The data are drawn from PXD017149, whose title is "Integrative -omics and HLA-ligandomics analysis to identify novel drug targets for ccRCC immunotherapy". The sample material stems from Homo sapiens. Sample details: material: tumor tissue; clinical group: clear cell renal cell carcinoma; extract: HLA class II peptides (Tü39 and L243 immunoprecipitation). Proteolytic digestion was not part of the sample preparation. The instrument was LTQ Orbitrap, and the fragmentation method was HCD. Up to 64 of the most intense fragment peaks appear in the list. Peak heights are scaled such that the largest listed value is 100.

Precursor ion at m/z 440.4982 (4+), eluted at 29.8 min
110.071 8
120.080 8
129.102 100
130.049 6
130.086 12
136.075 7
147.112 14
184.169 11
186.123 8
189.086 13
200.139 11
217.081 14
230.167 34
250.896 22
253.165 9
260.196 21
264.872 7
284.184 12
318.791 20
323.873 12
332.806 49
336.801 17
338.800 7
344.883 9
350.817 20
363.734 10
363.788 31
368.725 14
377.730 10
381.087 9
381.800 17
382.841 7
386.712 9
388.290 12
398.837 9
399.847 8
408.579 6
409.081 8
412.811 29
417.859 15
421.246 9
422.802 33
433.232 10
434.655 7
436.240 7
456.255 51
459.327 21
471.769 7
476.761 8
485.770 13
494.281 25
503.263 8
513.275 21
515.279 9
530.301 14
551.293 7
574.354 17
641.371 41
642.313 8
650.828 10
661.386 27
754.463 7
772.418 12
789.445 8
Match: IRADGKISEQSDAKLK (99%)
Formula: C74H131N23O26 | Monoisotopic mass: 1757.9636 Da | Organism: Homo sapiens | Residues the ladder does not order: I1-D4
Ions assigned: y1-H2O+ 129.10, b4+ 456.26, b6+ 641.37, y4++ 230.17, y6+ 661.39, y4+ 459.33, b5+ 513.28, y2+ 260.20, y5+ 574.35, b7-H2O++ 368.73, y1+ 147.11, b9++ 485.77, y3+ 388.29, y1-NH3+ 130.09, y7-NH3+ 772.42, b7++ 377.73, b12++ 650.83, b8++ 421.25, b2-NH3+ 253.17, y7-NH3++ 386.71, b9-H2O++ 476.76, y7+ 789.45, b12-NH3++ 642.31, y9++ 503.26, y10-NH3++ 551.29, p-NH3++++ 436.24